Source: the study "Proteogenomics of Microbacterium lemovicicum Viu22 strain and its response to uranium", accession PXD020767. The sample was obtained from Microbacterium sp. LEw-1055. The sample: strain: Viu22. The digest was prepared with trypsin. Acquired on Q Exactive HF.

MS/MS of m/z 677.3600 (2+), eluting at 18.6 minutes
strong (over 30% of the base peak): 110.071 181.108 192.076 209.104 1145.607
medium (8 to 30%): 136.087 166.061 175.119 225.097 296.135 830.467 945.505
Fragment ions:
- 209.10: b2
- 1145.61: y10
- 181.11: a2
- 110.07: imm. H
- 296.14: b3
- 830.47: y7
- 175.12: y1
- 225.10: int(HS)
- 945.51: y8
Sequences that fit:
  AHSLDKDEVIAR, probable
Elemental formula: C57H96N18O20 | Theoretical neutral mass: 1352.7048 Da | Explained intensity: 84% | Bonds covered: 5 of 11 | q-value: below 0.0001 | Observed mass: 1352.705 Da | Order not fixed by the main ion series: A1-H2, K6-A11